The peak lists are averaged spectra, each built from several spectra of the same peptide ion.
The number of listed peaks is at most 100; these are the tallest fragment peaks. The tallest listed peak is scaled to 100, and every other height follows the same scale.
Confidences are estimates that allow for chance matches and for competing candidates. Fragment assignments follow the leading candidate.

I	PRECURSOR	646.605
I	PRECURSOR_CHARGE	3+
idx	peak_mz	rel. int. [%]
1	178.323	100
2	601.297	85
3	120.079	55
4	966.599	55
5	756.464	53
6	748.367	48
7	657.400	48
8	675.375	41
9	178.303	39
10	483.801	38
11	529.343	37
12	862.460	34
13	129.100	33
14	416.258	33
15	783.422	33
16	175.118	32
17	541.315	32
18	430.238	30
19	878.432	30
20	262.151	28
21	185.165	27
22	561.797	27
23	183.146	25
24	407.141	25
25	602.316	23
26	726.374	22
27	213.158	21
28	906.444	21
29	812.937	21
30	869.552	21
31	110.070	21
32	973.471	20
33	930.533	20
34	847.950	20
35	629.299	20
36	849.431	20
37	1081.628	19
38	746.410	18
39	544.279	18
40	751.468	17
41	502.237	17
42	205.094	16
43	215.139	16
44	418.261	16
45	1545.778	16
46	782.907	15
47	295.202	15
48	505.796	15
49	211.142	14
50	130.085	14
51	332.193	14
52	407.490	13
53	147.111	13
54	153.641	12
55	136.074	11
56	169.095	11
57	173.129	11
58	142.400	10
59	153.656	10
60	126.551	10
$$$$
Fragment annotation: [(175.118, "y1"), (262.151, "y2"), (430.238, "y4"), (544.279, "y5"), (601.297, "y6"), (748.367, "y7"), (849.431, "y8"), (906.444, "y9"), (407.141, "b3"), (502.237, "y10-H2O++"), (120.079, "immonium F")]
Sequence: M(+15.99)MQFMTMDGTFGNPASR (about even); or MM(+15.99)QFMTMDGTFGNPASR (about even); or MMQFMTM(+15.99)DGTFGNPASR (less likely); or MMQFM(+15.99)TMDGTFGNPASR (less likely)
From protein: Cysteine desulfurase IscS (iscS, P0A6B7)
Position in protein: 23-39
Organism: Escherichia coli

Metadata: The analysed material came from Escherichia coli. The method of fragmentation was HCD.